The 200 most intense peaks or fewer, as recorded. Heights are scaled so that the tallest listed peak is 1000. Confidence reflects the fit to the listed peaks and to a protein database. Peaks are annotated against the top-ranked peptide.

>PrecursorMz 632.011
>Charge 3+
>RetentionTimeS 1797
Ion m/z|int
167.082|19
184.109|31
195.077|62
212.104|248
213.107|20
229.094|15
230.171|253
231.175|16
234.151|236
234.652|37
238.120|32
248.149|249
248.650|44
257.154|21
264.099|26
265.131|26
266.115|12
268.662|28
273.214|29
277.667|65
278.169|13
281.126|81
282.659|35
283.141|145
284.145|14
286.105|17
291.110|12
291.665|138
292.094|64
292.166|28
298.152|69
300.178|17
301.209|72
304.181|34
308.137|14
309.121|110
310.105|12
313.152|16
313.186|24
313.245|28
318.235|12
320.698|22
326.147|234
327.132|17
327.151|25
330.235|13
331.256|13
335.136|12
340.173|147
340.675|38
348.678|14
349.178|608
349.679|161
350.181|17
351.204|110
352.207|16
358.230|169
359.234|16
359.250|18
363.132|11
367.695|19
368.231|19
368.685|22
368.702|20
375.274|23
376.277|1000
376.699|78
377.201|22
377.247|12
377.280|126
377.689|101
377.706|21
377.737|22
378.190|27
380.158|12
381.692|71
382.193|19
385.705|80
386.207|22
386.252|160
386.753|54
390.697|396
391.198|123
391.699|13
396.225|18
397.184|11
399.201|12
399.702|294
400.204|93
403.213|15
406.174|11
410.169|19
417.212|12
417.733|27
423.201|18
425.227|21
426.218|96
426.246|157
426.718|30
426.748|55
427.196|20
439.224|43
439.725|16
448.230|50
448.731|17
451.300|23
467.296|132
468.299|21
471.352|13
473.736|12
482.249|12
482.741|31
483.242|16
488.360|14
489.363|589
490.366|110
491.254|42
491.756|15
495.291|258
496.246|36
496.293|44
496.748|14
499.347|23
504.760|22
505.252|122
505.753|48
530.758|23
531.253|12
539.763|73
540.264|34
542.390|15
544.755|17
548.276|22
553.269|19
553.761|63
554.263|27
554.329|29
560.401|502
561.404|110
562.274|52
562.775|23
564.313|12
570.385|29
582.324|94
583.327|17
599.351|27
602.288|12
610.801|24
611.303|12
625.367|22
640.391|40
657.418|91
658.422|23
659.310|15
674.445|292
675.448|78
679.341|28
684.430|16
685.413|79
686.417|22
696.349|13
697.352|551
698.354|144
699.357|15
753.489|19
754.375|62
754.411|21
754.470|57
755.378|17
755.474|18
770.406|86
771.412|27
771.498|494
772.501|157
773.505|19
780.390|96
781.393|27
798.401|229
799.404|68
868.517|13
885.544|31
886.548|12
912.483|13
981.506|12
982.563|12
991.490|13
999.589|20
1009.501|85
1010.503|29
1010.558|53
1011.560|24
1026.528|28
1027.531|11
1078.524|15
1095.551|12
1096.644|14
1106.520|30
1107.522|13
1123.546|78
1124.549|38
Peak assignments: 376.28 y1 +K[+229.1629], 489.36 y2 +L, 560.40 y3 +A, 674.45 y4 +N, 771.50 y5 +P, 386.25 y5^2, 885.54 y6 +N, 999.59 y7 +N, 1096.64 y8 +P, 599.35 y9^2 +T, 301.21 b1 +[+229.1629]-A, 358.23 b2 +G, 495.29 b3 +H, 248.15 b3^2, 582.32 b4 +S, 291.67 b4^2, 697.35 b5 +D, 349.18 b5^2, 798.40 b6 +T, 399.70 b6^2, 448.23 b7^2 +P, 1009.50 b8 +N, 505.25 b8^2, 1123.55 b9 +N, 562.27 b9^2, 610.80 b10^2 +P, 359.25 y1-NH3, 471.35 y2-H2O, 542.39 y3-H2O, 657.42 y4-NH3, 754.47 y5-NH3, 377.74 y5-NH3^2, 868.52 y6-NH3, 982.56 y7-NH3, 564.31 b4-H2O, 282.66 b4-H2O^2, 679.34 b5-H2O, 340.17 b5-H2O^2, 780.39 b6-H2O, 390.70 b6-H2O^2, 439.22 b7-H2O^2, 991.49 b8-H2O, 496.25 b8-H2O^2, 1106.52 b9-NH3, 553.27 b9-H2O^2, 553.76 b9-NH3^2, 602.29 b10-NH3^2, 659.31 b11-NH3^2, 273.21 a1, 330.24 a2, 467.30 a3, 554.33 a4, 770.41 a6, 981.51 a8, 1095.55 a9, 184.11 internal PN-CO, 212.10 internal PN, 229.09 internal NN, 283.14 internal PNA, 313.15 internal TPN, 326.15 internal PNN, 396.23 internal PNAL, 397.18 internal NPNA, 423.20 internal PNNP, 427.20 internal TPNN, 230.17 intact tag, 213.11 internal PN 13C, 231.18 intact tag 13C, 248.65 b3^2 13C, 284.15 internal PNA 13C, 292.17 b4^2 13C, 327.15 internal PNN 13C, 340.68 b5-H2O^2 13C, 349.68 b5^2 13C, 350.18 b5^2 13C2, 359.23 b2 13C, 386.75 y5^2 13C, 391.20 b6-H2O^2 13C, 391.70 b6-H2O^2 13C2, 400.20 b6^2 13C, 439.73 b7-H2O^2 13C, 448.73 b7^2 13C, 468.30 a3 13C, 490.37 y2 13C, 496.29 b3 13C, 496.75 b8-H2O^2 13C, 505.75 b8^2 13C, 554.26 b9-NH3^2 13C, 561.40 y3 13C, 562.78 b9^2 13C, 583.33 b4 13C, 611.30 b10^2 13C, 658.42 y4-NH3 13C, 675.45 y4 13C, 698.35 b5 13C, 699.36 b5 13C2, 755.47 y5-NH3 13C, 771.41 a6 13C, 772.50 y5 13C, 773.51 y5 13C2, 781.39 b6-H2O 13C, 799.40 b6 13C, 886.55 y6 13C, 1010.50 b8 13C, 1107.52 b9-NH3 13C, 1124.55 b9 13C
Sequences that fit:
* [+229.1629]-AGHSDTPNNPNALK[+229.1629] 99%
Modifications: a TMT 6/10/11-plex tag on the N-terminus and a TMT 6/10/11-plex tag on K14
Calculated monoisotopic mass: 1893.0110 Da
Protein's organism: Drosophila melanogaster
Neutral mass: 1893.011 Da
Order not fixed by the main ion series: none

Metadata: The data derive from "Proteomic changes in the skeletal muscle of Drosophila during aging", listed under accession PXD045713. Sample species: Drosophila melanogaster. Enzyme used for proteolysis: trypsin. The mass spectrometer used was Orbitrap Fusion, with HCD as the fragmentation method.